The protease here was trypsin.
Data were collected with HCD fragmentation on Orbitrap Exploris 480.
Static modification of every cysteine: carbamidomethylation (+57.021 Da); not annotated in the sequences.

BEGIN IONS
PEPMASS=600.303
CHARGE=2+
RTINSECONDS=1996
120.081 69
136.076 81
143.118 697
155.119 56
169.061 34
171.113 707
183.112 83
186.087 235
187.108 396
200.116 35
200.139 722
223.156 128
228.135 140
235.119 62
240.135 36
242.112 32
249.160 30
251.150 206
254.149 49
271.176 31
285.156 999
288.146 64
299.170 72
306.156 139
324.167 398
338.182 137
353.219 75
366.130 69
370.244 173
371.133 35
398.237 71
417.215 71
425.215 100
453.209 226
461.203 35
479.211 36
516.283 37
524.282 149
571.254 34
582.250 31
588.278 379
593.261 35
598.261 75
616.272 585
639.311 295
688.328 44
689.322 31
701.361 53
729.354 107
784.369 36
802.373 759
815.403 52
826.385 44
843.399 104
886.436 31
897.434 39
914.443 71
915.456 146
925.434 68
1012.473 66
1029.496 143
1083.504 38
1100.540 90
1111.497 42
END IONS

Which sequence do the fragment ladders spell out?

Given a precursor m/z of 600.303 and a charge of 2+, the neutral mass equals 1198.591 Da.

y series, C-terminal end first, starting from the mass of water plus a proton (19.018):
y2 187.108: +168.090 = a gap, perhaps A + P
y3 324.167: +137.059 = H
y5 524.282: +200.115 = a gap, perhaps L/I + S, or T + V
y6 639.311: +115.029 = D
y7 802.373: +163.062 = Y
y8 915.456: +113.083 = L/I
y9 1029.496: +114.040 = N
y10 1100.540: +71.044 = A
From the last y ion up to MH+: 99.06 = V

Reading from the N-terminal end, the b series starts at a proton (1.007):
b2 171.113: +170.106 = a gap, perhaps A + V, or G + L/I
b3 285.156: +114.043 = N
b4 398.237: +113.081 = L/I

These steps get as far as VANLYD<200.115>H<168.090>, leaving the gaps open. Mass does not tell L from I, so L stands for either.

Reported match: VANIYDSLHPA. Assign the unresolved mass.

SL accounts for the 200.115 gap (calc. 200.116).
PA accounts for the 168.090 gap (calc. 168.090).
Total: 1198.598 Da calculated, 1198.591 Da from the precursor.

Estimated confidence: 90%
Assigned peaks: 136.076 (Imm-Y); 143.118 (a2); 171.113 (b2); 186.087 (internal AN); 187.108 (y2); 200.139 (internal NI-CO); 223.156 (internal LH-CO); 228.135 (internal NI); 235.119 (internal HP); 251.150 (internal LH); 285.156 (b3); 299.170 (internal ANI); 306.156 (y3-H2O); 324.167 (y3); 338.182 (internal SLH); 366.130 (internal YDS); 370.244 (a4); 398.237 (b4); 453.209 (internal DSLH); 479.211 (internal IYDS); 524.282 (y5); 639.311 (y6); 784.369 (y7-H2O); 802.373 (y7); 915.456 (y8); 1012.473 (y9-NH3); 1029.496 (y9); 1083.504 (y10-NH3); 1100.540 (y10)